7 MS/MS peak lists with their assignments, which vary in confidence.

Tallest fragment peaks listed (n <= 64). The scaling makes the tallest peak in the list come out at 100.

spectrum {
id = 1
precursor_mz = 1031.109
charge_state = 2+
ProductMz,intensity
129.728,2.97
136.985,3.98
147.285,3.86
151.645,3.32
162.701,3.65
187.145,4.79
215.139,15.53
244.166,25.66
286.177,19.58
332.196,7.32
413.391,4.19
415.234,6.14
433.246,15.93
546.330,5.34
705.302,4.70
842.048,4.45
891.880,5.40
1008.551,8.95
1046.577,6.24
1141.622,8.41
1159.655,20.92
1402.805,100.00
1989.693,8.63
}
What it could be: {"TLAFLLPALIHIDGQTIPK": "90%"}
Ions assigned:
a2 187.145
b2 215.139
y2 244.166
b3 286.177
internal LAF 332.196
b4-H2O 415.234
b4 433.246
b5 546.330
y9 1008.551
y13 1402.805

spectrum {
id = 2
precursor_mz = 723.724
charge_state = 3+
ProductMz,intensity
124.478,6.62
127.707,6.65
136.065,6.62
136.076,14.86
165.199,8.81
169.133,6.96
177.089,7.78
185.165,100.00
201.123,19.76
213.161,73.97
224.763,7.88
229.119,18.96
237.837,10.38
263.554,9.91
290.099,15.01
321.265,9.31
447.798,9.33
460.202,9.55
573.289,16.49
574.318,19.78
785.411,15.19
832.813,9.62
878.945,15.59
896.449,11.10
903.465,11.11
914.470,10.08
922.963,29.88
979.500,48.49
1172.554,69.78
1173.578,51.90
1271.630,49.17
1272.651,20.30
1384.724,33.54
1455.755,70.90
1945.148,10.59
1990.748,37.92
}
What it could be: {"VLLSSDVALVC[Carbamidomethyl]VQHALSTEK": "90%"}
Ions assigned:
a2 185.165
internal LS 201.123
b2 213.161
internal SSD 290.099
y7 785.411
y16++ 878.945
y8-NH3 896.449
y10 1172.554
y11 1271.630
b13 1384.724
y13 1455.755

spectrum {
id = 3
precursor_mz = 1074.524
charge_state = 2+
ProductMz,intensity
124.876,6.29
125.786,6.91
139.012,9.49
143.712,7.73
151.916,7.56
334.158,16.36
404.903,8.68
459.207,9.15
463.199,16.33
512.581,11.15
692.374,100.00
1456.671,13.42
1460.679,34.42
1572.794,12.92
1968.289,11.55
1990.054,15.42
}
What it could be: {"FWEIISEEHGIDPTGVYR": "60%", "another sequence or form": "40%"}
Ions assigned:
b2 334.158
b3 463.199
y6 692.374
b12 1456.671
y14 1572.794

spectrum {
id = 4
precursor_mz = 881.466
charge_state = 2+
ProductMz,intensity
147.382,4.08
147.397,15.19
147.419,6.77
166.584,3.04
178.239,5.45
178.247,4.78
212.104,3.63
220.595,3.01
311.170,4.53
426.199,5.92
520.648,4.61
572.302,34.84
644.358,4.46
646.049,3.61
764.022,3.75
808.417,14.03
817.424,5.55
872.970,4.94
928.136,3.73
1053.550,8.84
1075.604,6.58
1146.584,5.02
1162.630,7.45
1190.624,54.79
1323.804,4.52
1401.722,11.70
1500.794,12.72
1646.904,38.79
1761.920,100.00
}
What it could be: {"DTRPLQLQTHPNVDK": "90%"}
Ions assigned:
internal PN 212.104
internal PNV 311.170
internal PNVD 426.199
y5 572.302
b14++ 808.417
a10 1162.630
b10 1190.624
b12 1401.722
b13 1500.794
y14 1646.904
precursor 1761.920

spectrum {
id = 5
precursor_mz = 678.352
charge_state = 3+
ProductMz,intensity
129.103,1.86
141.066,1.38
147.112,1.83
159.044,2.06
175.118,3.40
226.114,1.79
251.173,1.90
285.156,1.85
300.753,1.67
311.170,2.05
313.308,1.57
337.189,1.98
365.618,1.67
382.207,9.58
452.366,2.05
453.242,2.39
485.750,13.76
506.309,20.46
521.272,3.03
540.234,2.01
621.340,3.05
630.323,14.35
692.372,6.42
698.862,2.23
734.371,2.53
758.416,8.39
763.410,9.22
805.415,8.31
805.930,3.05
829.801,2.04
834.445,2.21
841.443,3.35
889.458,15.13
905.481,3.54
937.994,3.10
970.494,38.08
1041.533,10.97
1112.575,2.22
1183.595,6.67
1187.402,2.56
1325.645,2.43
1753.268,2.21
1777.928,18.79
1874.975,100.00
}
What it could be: {"ASPPAAAAAAAAAAPDKPAASER": "99%"}
Ions assigned:
b2-H2O 141.066
y1 175.118
internal AAAA 285.156
internal PAAA 311.170
internal PPAA 337.189
internal PAAAA 382.207
internal PAAAAA 453.242
y9++ 485.750
y10++ 521.272
y6 630.323
y15++ 698.862
y16++ 734.371
y7 758.416
y18++ 805.415
y20++ 889.458
y21++ 937.994
y9 970.494
y10 1041.533
y11 1112.575
y12 1183.595
y20 1777.928
y21 1874.975

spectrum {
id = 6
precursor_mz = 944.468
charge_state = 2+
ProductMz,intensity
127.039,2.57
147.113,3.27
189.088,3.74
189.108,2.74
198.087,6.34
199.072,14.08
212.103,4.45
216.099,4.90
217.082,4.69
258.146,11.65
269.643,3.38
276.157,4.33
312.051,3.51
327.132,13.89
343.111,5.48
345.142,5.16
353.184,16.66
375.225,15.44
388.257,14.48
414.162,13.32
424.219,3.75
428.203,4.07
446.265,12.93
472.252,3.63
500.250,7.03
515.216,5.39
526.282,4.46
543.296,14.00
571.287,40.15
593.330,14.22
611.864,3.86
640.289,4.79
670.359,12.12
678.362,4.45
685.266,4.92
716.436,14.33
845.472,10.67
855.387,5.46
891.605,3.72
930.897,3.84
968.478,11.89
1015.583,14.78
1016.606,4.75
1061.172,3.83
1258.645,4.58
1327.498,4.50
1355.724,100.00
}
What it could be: {"DTQSTPNEGIESGAILQK": "99%"}
Ions assigned:
y1 147.113
a2 189.088
internal QS-H2O 198.087
b2-H2O 199.072
internal PN 212.103
internal QS 216.099
b2 217.082
y2-NH3 258.146
b3-H2O 327.132
b3 345.142
y3 388.257
b4-H2O 414.162
b5-H2O 515.216
y13++ 678.362
y7 716.436
y8 845.472
y10 1015.583
y13 1355.724

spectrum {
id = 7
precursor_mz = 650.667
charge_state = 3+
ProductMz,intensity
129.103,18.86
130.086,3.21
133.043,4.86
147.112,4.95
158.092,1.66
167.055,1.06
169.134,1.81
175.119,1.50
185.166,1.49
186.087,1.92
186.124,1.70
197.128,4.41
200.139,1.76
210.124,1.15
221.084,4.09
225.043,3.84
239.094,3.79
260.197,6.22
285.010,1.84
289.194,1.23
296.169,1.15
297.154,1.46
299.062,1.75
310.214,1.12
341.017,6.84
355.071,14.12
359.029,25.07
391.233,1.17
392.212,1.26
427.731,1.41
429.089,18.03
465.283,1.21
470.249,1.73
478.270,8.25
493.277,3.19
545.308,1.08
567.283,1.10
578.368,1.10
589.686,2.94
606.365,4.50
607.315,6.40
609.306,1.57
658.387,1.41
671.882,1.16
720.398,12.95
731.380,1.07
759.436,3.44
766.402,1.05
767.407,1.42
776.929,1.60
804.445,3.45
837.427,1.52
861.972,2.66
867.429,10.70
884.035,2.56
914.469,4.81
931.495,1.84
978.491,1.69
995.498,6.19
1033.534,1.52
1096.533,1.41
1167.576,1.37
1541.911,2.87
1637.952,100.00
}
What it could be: {"QGKPVIC[Carbamidomethyl]ATQM[Oxidation]LESMIK": "99%"}
Ions assigned:
y1-H2O 129.103
y1-NH3 130.086
immonium C(cam) 133.043
y1 147.112
a2 158.092
b2 186.087
y2 260.197
b3-H2O 296.169
b3-NH3 297.154
internal PVI 310.214
y3 391.233
b7++ 392.212
b8++ 427.731
y4 478.270
b5-NH3 493.277
b6-NH3 606.365
y5 607.315
y6 720.398
b7-NH3 766.402
b8-NH3 837.427
y7 867.429
y8-CH4SO 931.495
y8 995.498
y9 1096.533
y10 1167.576

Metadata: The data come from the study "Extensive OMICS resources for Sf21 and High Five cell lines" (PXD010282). Species in the dataset: Spodoptera frugiperda and Trichoplusia ni. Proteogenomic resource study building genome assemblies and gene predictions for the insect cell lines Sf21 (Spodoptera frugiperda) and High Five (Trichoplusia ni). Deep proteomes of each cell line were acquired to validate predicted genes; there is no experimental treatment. Cleavage enzyme: trypsin. Fragment peaks have been charge-reduced to 1+ wherever their charge could be determined.